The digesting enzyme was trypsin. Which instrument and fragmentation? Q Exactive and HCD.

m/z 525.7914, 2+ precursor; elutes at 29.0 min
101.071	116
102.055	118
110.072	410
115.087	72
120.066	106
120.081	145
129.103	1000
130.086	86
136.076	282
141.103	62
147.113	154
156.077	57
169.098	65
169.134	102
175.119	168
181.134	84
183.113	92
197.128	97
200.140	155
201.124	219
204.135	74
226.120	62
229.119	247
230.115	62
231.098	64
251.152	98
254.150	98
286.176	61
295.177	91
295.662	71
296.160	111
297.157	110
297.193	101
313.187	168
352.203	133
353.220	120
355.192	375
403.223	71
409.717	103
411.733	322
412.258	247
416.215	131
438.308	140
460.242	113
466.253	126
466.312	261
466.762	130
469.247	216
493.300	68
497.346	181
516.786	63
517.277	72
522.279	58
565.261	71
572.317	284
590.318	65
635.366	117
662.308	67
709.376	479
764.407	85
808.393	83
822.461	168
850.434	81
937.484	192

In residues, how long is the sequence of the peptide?
A total of 9 residues.

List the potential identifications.
IDIHRPAQT
Match probability: 99%
Other contenders: none in contention

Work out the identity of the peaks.
101.071 [immonium Q], 102.055 [y1-18], 110.072 [immonium H], 120.066 [y1], 141.103 [int. PA-28], 169.098 [int. PA], 201.124 [a2], 229.119 [b2], 230.115 [y2-18], 231.098 [y2-17], 251.152 [int. IH], 297.157 [int. PAQ], 355.192 [y6^2], 403.223 [y7-17^2], 411.733 [y7^2], 416.215 [y4], 460.242 [y8-18^2], 469.247 [y8^2], 516.786 [precursor-18^2], 517.277 [precursor-17^2], 522.279 [int. DIHR], 572.317 [y5], 635.366 [b5], 709.376 [y6], 822.461 [y7], 937.484 [y8]

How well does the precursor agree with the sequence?
We calculate m/z 525.7882, so the error is +6.1 ppm.

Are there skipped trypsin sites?
None were missed.

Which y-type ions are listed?
y1, y4, y5, y6, y7 and y8.